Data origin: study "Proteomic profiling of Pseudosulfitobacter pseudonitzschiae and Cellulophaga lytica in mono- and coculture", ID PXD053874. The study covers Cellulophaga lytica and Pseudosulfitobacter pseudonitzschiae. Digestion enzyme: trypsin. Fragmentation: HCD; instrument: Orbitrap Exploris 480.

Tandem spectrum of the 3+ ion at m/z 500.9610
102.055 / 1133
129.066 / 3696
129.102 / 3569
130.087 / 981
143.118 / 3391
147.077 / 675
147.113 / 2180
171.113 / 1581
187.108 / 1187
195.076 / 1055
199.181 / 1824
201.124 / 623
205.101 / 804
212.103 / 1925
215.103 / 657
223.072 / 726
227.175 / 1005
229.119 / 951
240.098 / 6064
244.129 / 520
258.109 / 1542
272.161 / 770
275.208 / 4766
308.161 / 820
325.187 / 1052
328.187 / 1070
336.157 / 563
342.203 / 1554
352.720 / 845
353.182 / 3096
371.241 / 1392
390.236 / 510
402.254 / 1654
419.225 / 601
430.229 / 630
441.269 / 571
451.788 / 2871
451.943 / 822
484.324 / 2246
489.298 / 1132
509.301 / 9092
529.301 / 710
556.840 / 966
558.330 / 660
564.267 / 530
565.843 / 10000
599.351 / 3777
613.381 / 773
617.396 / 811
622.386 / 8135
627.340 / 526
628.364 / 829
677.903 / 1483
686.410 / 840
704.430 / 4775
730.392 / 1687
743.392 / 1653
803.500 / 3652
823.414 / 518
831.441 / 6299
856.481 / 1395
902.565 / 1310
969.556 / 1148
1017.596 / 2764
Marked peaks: 565.84 = y10++; 509.30 = y9++; 622.39 = y11++; 240.10 = b2-H2O; 704.43 = y6; 275.21 = y2; 803.50 = y7; 129.10 = y1-H2O; 353.18 = b3-H2O; 451.79 = y8++; 1017.60 = y9; 147.11 = y1; 199.18 = internal-LL-CO; 402.25 = y7++; 342.20 = internal-LLD; 258.11 = b2; 677.90 = y12-NH3++; 902.57 = y8; 187.11 = y3-NH3++; 102.06 = a1; 328.19 = internal-LDV; 227.18 = internal-LL; 130.09 = y1-NH3; 556.84 = y10-H2O++; 229.12 = internal-LD; 352.72 = y6++; 686.41 = y12++; 617.40 = y5; 613.38 = y11-H2O++; 215.10 = internal-DV; 430.23 = internal-SKVD; 201.12 = internal-LD-CO; 441.27 = internal-LLDV; 244.13 = internal-DK; 390.24 = y3
Matches:
* EQLLDVVSKVDKK	99%
PTMs: none | Formula: C66H117N17O22 | Calculated mass: 1499.8559 Da | Intensity explained: 66% | Taxon: Cellulophaga lytica | Order not shown by the fragments: K9-V10